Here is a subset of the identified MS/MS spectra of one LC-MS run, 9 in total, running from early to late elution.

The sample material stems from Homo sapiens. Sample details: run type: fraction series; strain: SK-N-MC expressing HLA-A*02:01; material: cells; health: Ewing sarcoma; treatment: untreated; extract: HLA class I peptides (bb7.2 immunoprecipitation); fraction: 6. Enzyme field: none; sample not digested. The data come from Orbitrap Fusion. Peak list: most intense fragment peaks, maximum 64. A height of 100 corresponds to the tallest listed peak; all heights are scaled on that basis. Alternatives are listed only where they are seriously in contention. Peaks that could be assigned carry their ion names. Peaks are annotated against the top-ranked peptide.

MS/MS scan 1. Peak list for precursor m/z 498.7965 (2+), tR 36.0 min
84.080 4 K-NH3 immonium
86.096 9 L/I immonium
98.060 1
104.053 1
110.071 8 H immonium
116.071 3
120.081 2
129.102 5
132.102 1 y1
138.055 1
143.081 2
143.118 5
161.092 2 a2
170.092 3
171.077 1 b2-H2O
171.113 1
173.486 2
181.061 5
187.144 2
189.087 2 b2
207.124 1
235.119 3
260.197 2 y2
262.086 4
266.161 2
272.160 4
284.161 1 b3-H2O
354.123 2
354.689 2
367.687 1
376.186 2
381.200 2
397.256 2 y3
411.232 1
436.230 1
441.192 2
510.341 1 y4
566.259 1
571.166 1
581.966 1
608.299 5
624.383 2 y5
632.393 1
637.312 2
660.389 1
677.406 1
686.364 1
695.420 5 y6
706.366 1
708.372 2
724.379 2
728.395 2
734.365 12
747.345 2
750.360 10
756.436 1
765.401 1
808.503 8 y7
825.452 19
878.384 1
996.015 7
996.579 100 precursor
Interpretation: STLANIHKI
How sure: 99%
Mods: none
Intensity explained: 52%
Bonds covered: 7 of 8
Protein: DCN1-like protein 4 (DCUN1D4, Q92564)
Location: 17-25
Order not shown by the fragments: S1-T2

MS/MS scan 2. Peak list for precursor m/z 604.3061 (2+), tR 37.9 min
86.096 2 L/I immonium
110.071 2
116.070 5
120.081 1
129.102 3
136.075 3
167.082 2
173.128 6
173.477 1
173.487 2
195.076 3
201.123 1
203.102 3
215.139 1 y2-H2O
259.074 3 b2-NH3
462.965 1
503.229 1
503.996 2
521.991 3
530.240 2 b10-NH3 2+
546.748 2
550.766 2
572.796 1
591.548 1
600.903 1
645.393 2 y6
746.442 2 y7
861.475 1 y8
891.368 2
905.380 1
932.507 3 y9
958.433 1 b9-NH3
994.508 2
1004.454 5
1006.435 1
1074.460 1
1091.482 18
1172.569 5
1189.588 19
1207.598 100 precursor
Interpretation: QM(+15.99)ADTGKLNTL
How sure: 90%
Mods: oxidation on M2
Intensity explained: 54%
Bonds covered: 4 of 10
Protein: Heterogeneous nuclear ribonucleoprotein U (HNRNPU, Q00839)
Location: 545-555
Order not shown by the fragments: Q1-M2, G6-L11
Likely interfering peptide: SLYEQHM(+15.99)VSP (2+, m/z 603.78): y1 116.07, b2 201.12, y2 203.10, b7 905.38, b8 1004.45, y8 1006.44, b9 1091.48

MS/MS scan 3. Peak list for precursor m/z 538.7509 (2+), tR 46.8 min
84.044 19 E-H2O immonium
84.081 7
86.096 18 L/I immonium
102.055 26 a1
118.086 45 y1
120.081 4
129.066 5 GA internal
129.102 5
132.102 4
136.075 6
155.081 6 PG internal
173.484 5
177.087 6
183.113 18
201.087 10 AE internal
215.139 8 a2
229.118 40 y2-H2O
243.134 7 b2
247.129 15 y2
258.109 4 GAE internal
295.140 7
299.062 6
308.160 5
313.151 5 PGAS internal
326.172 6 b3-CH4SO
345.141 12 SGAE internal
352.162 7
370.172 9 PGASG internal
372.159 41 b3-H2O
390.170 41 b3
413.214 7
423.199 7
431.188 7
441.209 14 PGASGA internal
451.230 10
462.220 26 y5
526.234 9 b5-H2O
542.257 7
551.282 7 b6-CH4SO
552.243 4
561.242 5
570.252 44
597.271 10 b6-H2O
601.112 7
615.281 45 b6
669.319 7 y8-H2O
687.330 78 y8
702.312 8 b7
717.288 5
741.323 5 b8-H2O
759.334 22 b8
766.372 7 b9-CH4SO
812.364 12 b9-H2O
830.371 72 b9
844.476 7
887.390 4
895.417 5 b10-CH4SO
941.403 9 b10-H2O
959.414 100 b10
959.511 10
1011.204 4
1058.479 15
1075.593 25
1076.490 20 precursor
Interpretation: ELM(+15.99)PGASGAEV
How sure: 99%
Mods: oxidation on M3
Intensity explained: 76%
Bonds covered: 7 of 10
Protein: 26S proteasome regulatory subunit 8 (PSMC5, P62195)
Location: 349-359
Order not shown by the fragments: E1-L2, P4-A6

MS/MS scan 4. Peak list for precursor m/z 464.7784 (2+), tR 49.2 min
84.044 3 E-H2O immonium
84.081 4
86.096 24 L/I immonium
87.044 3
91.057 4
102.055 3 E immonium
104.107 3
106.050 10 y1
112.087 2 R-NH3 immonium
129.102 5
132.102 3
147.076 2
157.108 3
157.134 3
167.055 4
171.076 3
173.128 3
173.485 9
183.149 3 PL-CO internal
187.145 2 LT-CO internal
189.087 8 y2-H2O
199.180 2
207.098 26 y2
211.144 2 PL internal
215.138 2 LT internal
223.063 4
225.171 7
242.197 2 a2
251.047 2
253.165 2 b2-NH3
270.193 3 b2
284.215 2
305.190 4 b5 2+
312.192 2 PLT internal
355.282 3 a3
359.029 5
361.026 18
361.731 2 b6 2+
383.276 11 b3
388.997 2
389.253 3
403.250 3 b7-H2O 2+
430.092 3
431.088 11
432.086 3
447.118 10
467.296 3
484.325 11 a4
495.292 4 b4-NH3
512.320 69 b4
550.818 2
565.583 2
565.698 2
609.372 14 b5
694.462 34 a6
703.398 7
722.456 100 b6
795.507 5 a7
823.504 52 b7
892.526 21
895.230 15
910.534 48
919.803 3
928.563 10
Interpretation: RIIEPLTS
How sure: 99%
Mods: none
Intensity explained: 63%
Bonds covered: 6 of 7
Protein: Replication factor C subunit 4 (RFC4, P35249)
Location: 185-192
Order not shown by the fragments: R1-I2

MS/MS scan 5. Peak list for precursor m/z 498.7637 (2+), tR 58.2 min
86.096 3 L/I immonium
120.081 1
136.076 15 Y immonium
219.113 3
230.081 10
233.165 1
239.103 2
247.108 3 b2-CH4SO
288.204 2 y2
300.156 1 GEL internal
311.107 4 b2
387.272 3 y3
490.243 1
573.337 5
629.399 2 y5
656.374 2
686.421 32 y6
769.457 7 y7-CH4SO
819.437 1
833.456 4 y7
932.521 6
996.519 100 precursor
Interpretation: YM(+15.99)GELVRL
How sure: 99%
Mods: oxidation on M2
Intensity explained: 84%
Bonds covered: 5 of 7
Order not shown by the fragments: E4-L5, R7-L8

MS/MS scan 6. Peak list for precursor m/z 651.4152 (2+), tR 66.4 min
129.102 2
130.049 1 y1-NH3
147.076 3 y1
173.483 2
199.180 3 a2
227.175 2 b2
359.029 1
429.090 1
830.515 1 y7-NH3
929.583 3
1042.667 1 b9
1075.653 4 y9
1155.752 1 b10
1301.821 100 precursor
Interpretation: LLVEKKFLALQ
How sure: 90%
Mods: none
Intensity explained: 93%
Bonds covered: 3 of 10
Protein: E3 SUMO-protein ligase NSE2 (NSMCE2, Q96MF7)
Location: 102-112
Order not shown by the fragments: V3-A9

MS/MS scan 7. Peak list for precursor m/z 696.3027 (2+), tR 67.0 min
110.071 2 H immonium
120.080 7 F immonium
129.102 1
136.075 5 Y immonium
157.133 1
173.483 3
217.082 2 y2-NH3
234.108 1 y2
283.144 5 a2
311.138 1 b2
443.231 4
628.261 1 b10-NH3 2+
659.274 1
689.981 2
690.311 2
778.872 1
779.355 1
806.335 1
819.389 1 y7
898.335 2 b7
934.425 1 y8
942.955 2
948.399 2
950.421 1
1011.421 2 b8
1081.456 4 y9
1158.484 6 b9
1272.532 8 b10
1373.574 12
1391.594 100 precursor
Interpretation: FYM(+15.99)DTSHLFNT
How sure: 99%
Mods: oxidation on M3
Intensity explained: 81%
Bonds covered: 7 of 10
Protein: Protein PRRC2C (PRRC2C, Q9Y520)
Location: 2390-2400
Order not shown by the fragments: F1-Y2, T5-H7

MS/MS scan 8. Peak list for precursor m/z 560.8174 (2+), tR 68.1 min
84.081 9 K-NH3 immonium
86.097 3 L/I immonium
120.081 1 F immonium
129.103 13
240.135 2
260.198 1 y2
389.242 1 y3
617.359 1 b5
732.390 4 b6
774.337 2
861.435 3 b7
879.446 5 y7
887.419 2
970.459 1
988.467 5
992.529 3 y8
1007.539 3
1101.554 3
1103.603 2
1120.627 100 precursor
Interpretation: KLFDLDEKL
How sure: 90%
Mods: none
Intensity explained: 80%
Bonds covered: 5 of 8
Protein: Protein SAAL1 (SAAL1, Q96ER3)
Location: 209-217
Order not shown by the fragments: F3-L5, K8-L9

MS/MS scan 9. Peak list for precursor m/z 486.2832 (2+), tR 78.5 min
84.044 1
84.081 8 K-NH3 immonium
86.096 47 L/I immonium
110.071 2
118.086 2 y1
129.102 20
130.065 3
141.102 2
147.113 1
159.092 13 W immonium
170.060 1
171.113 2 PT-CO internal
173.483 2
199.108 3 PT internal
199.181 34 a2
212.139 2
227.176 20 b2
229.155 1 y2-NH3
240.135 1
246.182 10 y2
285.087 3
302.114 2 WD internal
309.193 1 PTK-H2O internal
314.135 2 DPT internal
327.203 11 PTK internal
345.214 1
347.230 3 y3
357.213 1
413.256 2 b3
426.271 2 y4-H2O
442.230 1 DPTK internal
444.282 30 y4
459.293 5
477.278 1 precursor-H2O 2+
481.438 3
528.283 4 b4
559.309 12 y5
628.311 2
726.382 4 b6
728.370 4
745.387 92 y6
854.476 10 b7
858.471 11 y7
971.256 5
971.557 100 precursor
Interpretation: LLWDPTKV
How sure: 99%
Mods: none
Intensity explained: 88%
Bonds covered: 7 of 7
Protein: Flavin reductase (NADPH) (BLVRB, P30043)
Location: 114-121
Order not shown by the fragments: none